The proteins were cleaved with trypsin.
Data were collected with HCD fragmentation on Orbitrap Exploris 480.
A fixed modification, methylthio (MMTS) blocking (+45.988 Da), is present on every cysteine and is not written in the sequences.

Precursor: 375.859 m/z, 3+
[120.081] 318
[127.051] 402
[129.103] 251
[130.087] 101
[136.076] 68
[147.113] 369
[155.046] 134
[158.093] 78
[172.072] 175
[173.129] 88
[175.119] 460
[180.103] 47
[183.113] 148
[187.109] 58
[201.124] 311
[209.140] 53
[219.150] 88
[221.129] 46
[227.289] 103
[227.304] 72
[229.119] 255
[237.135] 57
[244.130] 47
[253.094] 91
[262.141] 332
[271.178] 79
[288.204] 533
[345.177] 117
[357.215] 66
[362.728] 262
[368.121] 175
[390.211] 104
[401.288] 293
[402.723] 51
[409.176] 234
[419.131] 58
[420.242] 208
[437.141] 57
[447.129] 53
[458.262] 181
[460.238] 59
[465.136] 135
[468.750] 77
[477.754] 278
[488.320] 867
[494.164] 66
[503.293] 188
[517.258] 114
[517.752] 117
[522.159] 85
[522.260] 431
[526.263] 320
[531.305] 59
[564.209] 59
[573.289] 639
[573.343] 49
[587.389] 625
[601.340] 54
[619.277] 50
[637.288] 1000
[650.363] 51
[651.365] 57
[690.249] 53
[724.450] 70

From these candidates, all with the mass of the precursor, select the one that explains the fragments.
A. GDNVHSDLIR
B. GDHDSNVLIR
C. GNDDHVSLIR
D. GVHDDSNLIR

Candidate C: GNDDHVSLIR.

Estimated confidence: very strong
Interpreted peaks: 488.32 is y4 | 587.39 is y5 | 288.20 is y2 | 175.12 is y1 | 526.26 is y9-NH3++ | 401.29 is y3 | 477.75 is y8++ | 362.73 is y6++ | 420.24 is y7++ | 368.12 is internal-DDH | 172.07 is b2 | 155.05 is b2-NH3 | 522.16 is b5-NH3 | 271.18 is y2-NH3 | 158.09 is y1-NH3 | 468.75 is y8-H2O++ | 724.45 is y6